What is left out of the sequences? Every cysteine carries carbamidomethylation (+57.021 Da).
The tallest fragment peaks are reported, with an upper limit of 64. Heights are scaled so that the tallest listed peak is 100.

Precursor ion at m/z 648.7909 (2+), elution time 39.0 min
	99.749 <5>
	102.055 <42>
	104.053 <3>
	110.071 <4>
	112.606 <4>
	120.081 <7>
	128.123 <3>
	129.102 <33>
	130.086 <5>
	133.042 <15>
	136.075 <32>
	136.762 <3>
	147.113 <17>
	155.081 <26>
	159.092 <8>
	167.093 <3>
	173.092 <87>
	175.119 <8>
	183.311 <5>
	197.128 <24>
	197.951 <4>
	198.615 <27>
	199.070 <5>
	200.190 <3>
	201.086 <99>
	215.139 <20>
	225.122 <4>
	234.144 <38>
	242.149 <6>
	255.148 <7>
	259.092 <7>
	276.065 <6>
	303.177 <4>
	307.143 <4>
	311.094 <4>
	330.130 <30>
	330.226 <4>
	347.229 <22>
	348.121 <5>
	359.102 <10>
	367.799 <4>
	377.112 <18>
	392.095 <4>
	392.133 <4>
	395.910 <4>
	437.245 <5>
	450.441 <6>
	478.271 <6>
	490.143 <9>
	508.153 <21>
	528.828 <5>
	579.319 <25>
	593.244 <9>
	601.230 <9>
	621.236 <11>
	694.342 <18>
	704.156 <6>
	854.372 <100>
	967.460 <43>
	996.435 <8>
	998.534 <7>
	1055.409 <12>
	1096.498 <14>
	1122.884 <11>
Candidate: AEEICDTMISK
Estimated probability: 99%
PTMs: only the fixed ones; Calculated mass: 1295.5737 Da; Precursor error: -5.0 ppm; Matched intensity: 66%; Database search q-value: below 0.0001; Organism: Schistosoma mansoni; Residues whose order the peaks leave open: A1-E2
Labelled peaks:
102.06: E immonium
104.05: M immonium
129.10: y1-H2O
130.09: y1-NH3
133.04: C(cam) immonium
147.11: y1
173.09: a2
201.09: b2
234.14: y2
259.09: internal EE
276.07: internal CD
330.13: b3
347.23: y3
348.12: internal DTM
359.10: internal CDT-H2O
377.11: internal CDT
478.27: y4
508.15: internal CDTM
579.32: y5
694.34: y6
854.37: y7
967.46: y8
1096.50: y9

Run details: This sample is of Schistosoma mansoni origin. Reanalysis of shotgun proteomics data from dissected esophageal fragments of adult Schistosoma mansoni worms, aimed at characterising esophageal gland proteins (such as MEG proteins) as potential vaccine antigens. The original design compared esophageal fragments with the posterior male body as a reference proteome. Recorded for this sample: material: esophageal fragment of adult worm; time: adult, 45 days after mouse infection. Digested with trypsin. The instrument used was Q Exactive HF.